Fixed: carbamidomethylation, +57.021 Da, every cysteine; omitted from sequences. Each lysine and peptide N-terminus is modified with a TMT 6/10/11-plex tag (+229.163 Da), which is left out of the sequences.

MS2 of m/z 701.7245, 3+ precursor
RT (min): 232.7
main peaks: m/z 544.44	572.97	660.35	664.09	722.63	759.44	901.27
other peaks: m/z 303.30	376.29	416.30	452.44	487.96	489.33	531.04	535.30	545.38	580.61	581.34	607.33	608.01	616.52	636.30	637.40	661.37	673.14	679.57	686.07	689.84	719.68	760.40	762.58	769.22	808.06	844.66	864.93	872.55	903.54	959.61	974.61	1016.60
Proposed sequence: SAFTPGLALGSLVDEIQR 0.99
Modifications: only the fixed ones
Elemental formula: C91[13C]4H156N23[15N]O29
Calculated mass: 2102.1575 Da
Matched intensity: 83%
Bond coverage: 13 of 17
Protein's organism: Rattus norvegicus
Neutral mass: 2102.152 Da
Order not fixed by the main ion series: S1-F3, G6-L7, Q17-R18
Marked peaks: 303.30 is y2, 416.30 is y3, 452.44 is b7^2, 487.96 is b8^2, 535.30 is b3, 544.44 is b9^2, 545.38 is y4, 572.97 is b10^2, 607.33 is b11-H2O^2, 616.52 is b11^2, 636.30 is b4, 637.40 is b4 M+1, 660.35 is y5, 661.37 is y5 M+1, 664.09 is b12-H2O^2, 673.14 is b12^2, 686.07 is y13^2, 722.63 is b13^2, 759.44 is y6, 760.40 is y6 M+1, 844.66 is b15^2, 872.55 is y7, 901.27 is b16^2, 903.54 is b7, 959.61 is y8, 974.61 is b8, 1016.60 is y9

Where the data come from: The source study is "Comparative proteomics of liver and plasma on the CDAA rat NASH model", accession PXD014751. The origin of the sample is Rattus norvegicus. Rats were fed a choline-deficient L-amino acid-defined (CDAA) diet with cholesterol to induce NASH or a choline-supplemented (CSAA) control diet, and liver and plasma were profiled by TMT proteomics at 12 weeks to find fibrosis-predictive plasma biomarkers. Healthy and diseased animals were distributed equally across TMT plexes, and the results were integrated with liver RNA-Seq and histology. The digesting enzyme was trypsin. Fragment spectra were generated by CID and measured on Orbitrap Fusion Lumos. The fragment scans are low resolution (about ±0.5 m/z).